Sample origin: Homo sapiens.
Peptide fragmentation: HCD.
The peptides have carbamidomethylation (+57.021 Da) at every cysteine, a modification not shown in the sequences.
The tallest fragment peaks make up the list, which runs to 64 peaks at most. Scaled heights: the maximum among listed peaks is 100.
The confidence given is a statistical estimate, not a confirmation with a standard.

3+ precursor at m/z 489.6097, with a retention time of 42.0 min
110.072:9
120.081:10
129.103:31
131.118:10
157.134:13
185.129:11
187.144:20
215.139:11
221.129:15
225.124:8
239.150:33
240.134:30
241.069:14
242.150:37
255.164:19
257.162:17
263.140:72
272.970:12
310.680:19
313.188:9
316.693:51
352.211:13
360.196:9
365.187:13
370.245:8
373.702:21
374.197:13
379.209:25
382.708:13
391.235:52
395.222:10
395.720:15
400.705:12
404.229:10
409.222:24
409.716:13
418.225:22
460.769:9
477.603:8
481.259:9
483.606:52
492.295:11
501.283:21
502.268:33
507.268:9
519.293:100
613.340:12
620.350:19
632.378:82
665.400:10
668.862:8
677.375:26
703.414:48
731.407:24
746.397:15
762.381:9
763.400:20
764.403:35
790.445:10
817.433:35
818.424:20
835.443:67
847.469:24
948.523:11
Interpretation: LQHLQGSALQKPF
Est. probability: 99%
Formula: C67H107N19O18; Monoisotopic mass: 1465.8041 Da; Precursor mass error: +2.1 ppm; From protein: Coiled-coil domain-containing protein 22 (CCDC22, O60826); Protein positions: 152-164; Order not shown by the fragments: L1-Q2, P12-F13
Interpreted peaks:
ion	m/z
y4	519.293
y5	632.378
y2	263.140
b8	835.443
y3	391.235
parent-H2O+++	483.606
y5++	316.693
y6	703.414
b2	242.150
b7	764.403
b8-H2O	817.433
y4-NH3	502.268
b6	677.375
b3	379.209
b8-H2O++	409.222
y8	847.469
b8++	418.225
b7-H2O++	373.702
y4-H2O	501.283
b8-NH3	818.424
b5++	310.680
b5	620.350
int(QK)	257.162
b7-H2O	746.397
b7++	382.708
b8-NH3++	409.716
b7-NH3++	374.197
int(AL-CO)	157.134
y6++	352.211
y11++	613.340
b9	948.523
b4	492.295
int(AL)	185.129
y7	790.445
immonium F	120.081
int(QHLQ)	507.268
int(ALQ)	313.188
immonium H	110.072
y12-NH3++	668.862
b2-NH3	225.124
int(LQK)	370.245